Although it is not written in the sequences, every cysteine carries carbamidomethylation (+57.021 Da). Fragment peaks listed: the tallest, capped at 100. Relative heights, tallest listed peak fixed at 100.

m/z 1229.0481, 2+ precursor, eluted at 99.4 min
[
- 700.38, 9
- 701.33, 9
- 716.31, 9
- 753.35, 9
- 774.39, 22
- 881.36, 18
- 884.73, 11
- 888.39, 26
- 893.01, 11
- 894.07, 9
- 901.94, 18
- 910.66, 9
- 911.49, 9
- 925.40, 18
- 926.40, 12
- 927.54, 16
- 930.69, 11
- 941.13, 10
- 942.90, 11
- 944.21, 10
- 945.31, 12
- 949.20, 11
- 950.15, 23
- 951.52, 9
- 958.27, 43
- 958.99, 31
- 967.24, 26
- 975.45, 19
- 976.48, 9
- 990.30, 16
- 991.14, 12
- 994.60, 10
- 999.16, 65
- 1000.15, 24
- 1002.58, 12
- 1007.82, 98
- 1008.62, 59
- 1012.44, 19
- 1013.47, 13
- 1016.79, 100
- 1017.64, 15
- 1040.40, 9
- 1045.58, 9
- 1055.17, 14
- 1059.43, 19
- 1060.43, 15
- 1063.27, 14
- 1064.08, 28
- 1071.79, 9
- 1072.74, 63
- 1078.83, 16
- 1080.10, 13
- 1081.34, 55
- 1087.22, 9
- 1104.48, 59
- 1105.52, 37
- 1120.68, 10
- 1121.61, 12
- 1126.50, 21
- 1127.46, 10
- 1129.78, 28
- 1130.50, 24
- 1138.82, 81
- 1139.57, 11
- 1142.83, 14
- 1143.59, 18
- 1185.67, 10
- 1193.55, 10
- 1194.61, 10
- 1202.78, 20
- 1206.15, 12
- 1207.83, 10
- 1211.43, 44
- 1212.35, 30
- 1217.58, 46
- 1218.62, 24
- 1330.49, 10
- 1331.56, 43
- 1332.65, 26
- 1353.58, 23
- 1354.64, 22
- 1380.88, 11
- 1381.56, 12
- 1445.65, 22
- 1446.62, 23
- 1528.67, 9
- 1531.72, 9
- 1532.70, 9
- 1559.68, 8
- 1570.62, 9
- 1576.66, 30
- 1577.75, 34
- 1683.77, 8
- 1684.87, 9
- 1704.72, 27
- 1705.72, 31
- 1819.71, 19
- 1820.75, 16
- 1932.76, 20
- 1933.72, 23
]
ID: TAERTSQNSELNNMQDLVEDY, probability 99%
Molecular formula: C99H157N29O42S
Monoisotopic mass: 2456.0762 Da
Neutral mass: 2456.082 Da
Order not shown by the fragments: T1-Q7, V18-Y21
Fragment matches: 753.35 y6, 774.39 b7, 881.36 y7, 888.39 b8, 975.45 b9, 976.48 b9 13C, 1012.44 y8, 1013.47 y8 13C, 1104.48 b10, 1105.52 b10 13C, 1126.50 y9, 1127.46 y9 13C, 1217.58 b11, 1218.62 b11 13C, 1331.56 b12, 1332.65 b12 13C, 1353.58 y11, 1354.64 y11 13C, 1445.65 b13, 1446.62 b13 13C, 1559.68 b14-NH3, 1576.66 b14, 1577.75 b14 13C, 1683.77 y14, 1684.87 y14 13C, 1704.72 b15, 1705.72 b15 13C, 1819.71 b16, 1820.75 b16 13C, 1932.76 b17, 1933.72 b17 13C

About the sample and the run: The biological source of the sample is Homo sapiens. Experimental condition: method: Orbitrap Fusion Lumos, chymotrypsin digest, CID. The digestion used chymotrypsin. Fragmentation technique: CID. Expect fragment mass errors of up to 0.5 m/z.